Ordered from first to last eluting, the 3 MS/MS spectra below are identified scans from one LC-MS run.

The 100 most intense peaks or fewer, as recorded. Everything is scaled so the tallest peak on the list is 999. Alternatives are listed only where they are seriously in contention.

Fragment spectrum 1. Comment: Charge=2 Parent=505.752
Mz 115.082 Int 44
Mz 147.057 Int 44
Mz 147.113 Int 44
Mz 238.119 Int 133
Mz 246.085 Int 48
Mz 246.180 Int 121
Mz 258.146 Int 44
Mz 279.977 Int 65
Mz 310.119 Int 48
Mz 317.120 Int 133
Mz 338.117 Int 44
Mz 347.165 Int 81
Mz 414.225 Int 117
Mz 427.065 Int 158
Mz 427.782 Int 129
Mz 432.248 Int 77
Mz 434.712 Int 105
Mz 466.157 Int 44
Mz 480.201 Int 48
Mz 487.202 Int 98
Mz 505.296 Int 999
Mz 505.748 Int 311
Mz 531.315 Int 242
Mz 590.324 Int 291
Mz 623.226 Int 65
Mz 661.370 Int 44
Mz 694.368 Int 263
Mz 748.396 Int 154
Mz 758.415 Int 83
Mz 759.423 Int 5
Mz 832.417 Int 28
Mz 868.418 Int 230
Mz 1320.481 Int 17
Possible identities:
1. AAC(+71.04)YVADVK (0.99)
What each peak is: 147.113 is y1, 246.180 is y2, 432.248 is y4, 434.712 is y7²⁺, 480.201 is b4, 505.748 is p²⁺, 531.315 is y5, 694.368 is y6, 868.418 is y7

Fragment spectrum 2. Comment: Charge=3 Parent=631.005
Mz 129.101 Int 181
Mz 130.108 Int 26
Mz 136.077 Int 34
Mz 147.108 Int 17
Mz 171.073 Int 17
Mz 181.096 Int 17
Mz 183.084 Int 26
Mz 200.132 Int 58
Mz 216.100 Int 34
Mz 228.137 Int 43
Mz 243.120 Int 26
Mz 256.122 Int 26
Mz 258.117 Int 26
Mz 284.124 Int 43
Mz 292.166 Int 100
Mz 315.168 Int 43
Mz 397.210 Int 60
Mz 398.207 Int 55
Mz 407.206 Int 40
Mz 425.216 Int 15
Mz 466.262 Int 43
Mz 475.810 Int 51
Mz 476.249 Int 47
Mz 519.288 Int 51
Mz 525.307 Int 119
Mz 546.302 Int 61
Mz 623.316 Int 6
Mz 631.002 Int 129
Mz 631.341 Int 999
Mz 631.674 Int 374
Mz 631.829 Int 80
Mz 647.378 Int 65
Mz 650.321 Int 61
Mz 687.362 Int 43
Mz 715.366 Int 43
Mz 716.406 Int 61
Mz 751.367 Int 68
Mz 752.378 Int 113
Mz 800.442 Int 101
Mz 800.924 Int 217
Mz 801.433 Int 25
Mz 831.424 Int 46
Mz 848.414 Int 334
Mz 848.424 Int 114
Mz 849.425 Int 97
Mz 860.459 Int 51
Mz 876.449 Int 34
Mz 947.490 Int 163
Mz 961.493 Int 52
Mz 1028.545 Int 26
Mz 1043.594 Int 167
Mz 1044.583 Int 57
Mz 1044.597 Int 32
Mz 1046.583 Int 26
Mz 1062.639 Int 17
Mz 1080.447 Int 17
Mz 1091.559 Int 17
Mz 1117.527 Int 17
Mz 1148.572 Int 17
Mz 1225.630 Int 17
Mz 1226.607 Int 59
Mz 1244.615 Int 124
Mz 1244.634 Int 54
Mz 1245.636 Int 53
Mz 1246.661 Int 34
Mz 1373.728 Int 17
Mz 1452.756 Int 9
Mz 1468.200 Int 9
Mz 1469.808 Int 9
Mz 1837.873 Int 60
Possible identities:
1. YKNLKPGELPTC(+71.04)ESLK (0.90)
What each peak is: 129.101 is y1-H2O, 136.077 is imm. Y, 284.124 is PGE internal, 292.166 is b2, 397.210 is PGEL internal, 519.288 is b4, 631.002 is p³⁺, 647.378 is b5, 650.321 is y5, 751.367 is y6, 848.414 is y7, 849.425 is y7 M+1, 961.493 is y8, 1043.594 is b9, 1044.597 is b9 M+1, 1226.607 is y11-H2O, 1244.615 is y11

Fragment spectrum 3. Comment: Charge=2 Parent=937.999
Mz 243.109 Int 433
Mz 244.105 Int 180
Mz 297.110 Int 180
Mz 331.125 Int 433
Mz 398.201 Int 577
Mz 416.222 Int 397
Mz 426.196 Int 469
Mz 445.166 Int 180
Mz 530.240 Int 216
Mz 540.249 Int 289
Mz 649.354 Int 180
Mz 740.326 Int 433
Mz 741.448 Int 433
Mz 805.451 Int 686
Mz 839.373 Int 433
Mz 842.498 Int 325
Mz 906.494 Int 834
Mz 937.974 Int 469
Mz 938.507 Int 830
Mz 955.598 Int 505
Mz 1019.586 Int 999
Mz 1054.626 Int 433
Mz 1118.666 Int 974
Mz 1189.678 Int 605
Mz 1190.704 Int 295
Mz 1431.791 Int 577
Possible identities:
1. GGTDINQAVLTGVEM(+15.99)LLK (0.90)
What each peak is: 243.109 is NQ internal, 331.125 is b4, 426.196 is b5-H2O, 540.249 is b6-H2O, 649.354 is y5, 740.326 is b8-NH3, 741.448 is y7-CH4SO, 805.451 is y7, 839.373 is b9-NH3, 842.498 is y8-CH4SO, 906.494 is y8, 1019.586 is y9, 1118.666 is y10, 1189.678 is y11, 1431.791 is y13

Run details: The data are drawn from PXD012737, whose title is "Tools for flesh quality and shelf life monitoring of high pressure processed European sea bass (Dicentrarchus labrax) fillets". Origin (species): Dicentrarchus labrax. Enzymatic digestion was performed using trypsin. These spectra were measured on TripleTOF 5600.